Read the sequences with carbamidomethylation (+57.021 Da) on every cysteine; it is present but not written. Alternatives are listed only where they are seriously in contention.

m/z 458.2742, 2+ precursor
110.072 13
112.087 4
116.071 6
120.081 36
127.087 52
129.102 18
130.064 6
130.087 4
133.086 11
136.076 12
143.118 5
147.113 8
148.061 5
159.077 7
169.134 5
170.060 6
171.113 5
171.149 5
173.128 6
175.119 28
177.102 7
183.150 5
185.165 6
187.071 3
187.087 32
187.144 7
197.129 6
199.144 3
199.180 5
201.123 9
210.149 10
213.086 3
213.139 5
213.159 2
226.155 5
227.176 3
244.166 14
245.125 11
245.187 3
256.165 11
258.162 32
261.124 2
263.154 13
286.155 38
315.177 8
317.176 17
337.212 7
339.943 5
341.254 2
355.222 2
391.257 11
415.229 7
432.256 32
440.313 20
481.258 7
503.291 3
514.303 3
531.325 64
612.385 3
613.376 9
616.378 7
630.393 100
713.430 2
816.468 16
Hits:
- VWVVGLSR 0.99
Mods: none | Elemental formula: C43H70N12O10 | Theoretical neutral mass: 914.5338 Da | Protein: Antigen peptide transporter 1 (Tap1, P21958) | Protein positions: 40-47 | Taxon: Mus musculus | Observed mass: 914.534 Da
Fragment matches: 175.119: y1, 432.256: y4, 531.325: y5, 630.393: y6, 816.468: y7, 286.155: b2, 245.125: y2-NH3, 415.229: y4-NH3, 514.303: y5-NH3, 612.385: y6-H2O, 258.162: a2, 143.118: internal GL-CO, 171.113: internal GL, 171.149: internal VV-CO, 173.128: internal LS-CO, 199.144: internal VV, 201.123: internal LS, 256.165: internal VVG, 112.087: R-NH3 immonium

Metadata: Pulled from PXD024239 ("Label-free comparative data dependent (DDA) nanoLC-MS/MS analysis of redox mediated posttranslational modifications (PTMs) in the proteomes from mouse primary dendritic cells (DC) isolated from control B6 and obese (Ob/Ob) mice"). The material is from Mus musculus. Digested with trypsin. Mass spectrometer: Q Exactive HF.